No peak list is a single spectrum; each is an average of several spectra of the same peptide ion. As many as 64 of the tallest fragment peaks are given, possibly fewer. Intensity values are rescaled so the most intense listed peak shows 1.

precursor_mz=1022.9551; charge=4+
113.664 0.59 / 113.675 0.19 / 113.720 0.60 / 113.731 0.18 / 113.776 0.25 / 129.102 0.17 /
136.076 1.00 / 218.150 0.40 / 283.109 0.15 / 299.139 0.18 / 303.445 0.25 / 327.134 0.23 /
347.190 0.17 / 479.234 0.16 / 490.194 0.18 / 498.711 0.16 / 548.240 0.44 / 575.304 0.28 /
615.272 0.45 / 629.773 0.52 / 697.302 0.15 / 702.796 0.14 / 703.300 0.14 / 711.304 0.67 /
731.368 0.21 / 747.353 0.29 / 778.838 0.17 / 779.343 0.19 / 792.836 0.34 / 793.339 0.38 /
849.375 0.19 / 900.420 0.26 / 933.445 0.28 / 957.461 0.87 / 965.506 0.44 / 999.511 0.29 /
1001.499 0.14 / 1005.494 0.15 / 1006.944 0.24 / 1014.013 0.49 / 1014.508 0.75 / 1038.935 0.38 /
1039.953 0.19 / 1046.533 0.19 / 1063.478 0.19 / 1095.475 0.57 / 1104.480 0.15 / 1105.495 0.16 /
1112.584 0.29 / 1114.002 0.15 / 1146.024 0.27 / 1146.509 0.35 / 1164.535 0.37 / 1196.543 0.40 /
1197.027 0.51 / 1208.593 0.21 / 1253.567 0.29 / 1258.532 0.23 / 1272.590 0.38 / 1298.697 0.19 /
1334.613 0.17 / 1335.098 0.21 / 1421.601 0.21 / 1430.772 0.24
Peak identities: 136.076 is imm Y | 283.109 is a2 | 299.139 is int YY-CO | 327.134 is int YY | 479.234 is y9^2 | 490.194 is b8-NH3^2 | 498.711 is b8^2 | 548.240 is b9^2 | 629.773 is b10^2 | 702.796 is b11-NH3^2 | 703.300 is b11-NH3^2 M+1 | 711.304 is b11^2 | 731.368 is y7 | 778.838 is y14^2 | 779.343 is y14^2 M+1 | 792.836 is b12^2 | 793.339 is b12^2 M+1 | 849.375 is b13^2 | 957.461 is y9 | 1006.944 is y18-CH4SO^2 | 1038.935 is y18^2 | 1095.475 is b9 | 1104.480 is y10 | 1105.495 is y10 M+1 | 1114.002 is y20-CH4SO^2 | 1146.024 is y20^2 | 1146.509 is y20^2 M+1 | 1164.535 is y21-CH4SO^2 | 1196.543 is y21^2 | 1197.027 is y21^2 M+1 | 1208.593 is y12-CH4SO | 1258.532 is b10 | 1272.590 is y12 | 1334.613 is y23^2 | 1335.098 is y23^2 M+1 | 1421.601 is b11
Candidate peptides: {"M[+15.9949]YGEKQENVYYYITTLNENYHM[+15.9949]PAM[+15.9949]PEGAEEGIR": "highly likely, 90%"}
Mods: oxidation on M1, oxidation on M22 and oxidation on M25
Theoretical neutral mass: 4087.7914 Da
Matched intensity: 57%
Source protein: Pyruvate dehydrogenase E1 component (aceE, P0AFG8)
Position in protein: 678-711
Taxon: Escherichia coli

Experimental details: Derived from Escherichia coli. The experiment used HCD for fragmentation.